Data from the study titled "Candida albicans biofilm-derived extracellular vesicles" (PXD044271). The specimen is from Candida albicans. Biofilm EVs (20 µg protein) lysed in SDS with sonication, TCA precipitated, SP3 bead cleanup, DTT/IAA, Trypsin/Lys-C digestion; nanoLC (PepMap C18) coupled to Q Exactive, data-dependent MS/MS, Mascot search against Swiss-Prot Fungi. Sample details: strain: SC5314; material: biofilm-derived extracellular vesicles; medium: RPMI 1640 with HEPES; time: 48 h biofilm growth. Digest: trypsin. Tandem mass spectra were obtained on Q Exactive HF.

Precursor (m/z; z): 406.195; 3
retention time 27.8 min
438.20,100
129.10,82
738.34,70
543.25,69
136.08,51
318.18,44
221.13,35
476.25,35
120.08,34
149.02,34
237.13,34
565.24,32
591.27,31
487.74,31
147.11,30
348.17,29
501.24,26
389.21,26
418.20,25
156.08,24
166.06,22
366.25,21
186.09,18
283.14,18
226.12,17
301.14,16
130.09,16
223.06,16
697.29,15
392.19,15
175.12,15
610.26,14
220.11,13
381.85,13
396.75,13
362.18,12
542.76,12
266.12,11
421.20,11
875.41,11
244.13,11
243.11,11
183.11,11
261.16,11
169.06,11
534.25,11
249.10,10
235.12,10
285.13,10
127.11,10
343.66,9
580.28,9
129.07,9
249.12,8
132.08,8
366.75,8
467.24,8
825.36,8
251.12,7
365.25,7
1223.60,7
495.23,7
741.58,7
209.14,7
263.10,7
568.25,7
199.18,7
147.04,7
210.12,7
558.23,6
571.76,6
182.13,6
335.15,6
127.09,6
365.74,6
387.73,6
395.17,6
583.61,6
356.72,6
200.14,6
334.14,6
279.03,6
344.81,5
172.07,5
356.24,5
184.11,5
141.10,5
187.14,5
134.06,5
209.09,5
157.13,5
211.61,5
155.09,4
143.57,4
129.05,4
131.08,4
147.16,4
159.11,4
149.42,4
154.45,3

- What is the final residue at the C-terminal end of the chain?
  K = lysine.

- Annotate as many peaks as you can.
  120.08,imm F
129.10,y1-H2O
130.09,y1-NH3
131.08,y2++
147.11,y1
243.11,b3
244.13,y2-NH3
261.16,y2
318.18,y3
389.21,y4
438.20,y8++
476.25,y5
487.74,y9++
542.76,y10-H2O++
543.25,y10-NH3++
571.76,y11-NH3++
580.28,y11++
591.27,y6
738.34,y7
875.41,y8

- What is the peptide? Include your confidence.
  GGQVHFDSAGNK (99%)